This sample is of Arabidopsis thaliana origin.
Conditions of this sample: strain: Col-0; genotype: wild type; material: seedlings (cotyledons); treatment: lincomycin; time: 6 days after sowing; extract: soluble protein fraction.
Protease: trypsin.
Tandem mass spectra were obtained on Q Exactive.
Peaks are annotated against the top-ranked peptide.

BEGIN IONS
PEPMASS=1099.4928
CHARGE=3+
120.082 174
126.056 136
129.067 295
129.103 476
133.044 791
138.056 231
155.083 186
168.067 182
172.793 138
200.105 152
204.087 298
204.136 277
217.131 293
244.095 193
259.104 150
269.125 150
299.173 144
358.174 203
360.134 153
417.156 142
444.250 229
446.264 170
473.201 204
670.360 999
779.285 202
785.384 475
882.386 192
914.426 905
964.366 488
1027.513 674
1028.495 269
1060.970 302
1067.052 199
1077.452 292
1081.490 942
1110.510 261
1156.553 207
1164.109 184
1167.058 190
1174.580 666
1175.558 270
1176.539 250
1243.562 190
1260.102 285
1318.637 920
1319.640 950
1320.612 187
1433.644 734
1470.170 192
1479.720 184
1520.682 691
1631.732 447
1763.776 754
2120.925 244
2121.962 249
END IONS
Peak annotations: 670.360 y5, 1319.640 y11 M+1, 1318.637 y11, 914.426 y7, 133.044 C(cam) immonium, 1763.776 y15, 1433.644 y12, 1520.682 y13, 1027.513 y8, 1174.580 y9, 964.366 b10, 785.384 y6, 1631.732 y14-NH3, 1060.970 y19 2+, 129.067 b2, 1077.452 b11, 204.136 y1, 1110.510 y20 2+, 1176.539 b12, 2120.925 y19, 1156.553 y9-H2O, 358.174 VSGN internal, 779.285 b8, 244.095 DQ internal, 882.386 y15 2+, 1167.058 y21 2+, 120.082 F immonium, 446.264 y3, 360.134 b4, 200.105 b3, 259.104 SGN internal, 299.173 GQI internal, 417.156 C[Carbamidomethyl]AGQ internal
Sequences that fit:
1. AGAC[Carbamidomethyl]STC[Carbamidomethyl]AGQIVSGNVDQSDGSFLEDSHLEK[Carbamidomethyl] (prob. 30%)
2. AGAC[Carbamidomethyl]STC[Carbamidomethyl]AGQIVSGNVDQSDGSFLEDSHLE[Carbamidomethyl]K (prob. 25%)
3. AGAC[Carbamidomethyl]STC[Carbamidomethyl]AGQIVSGNVDQSDGSFLEDSH[Carbamidomethyl]LEK (prob. 15%)
The peaks do not settle the modification site.
Neutral mass: 3295.457 Da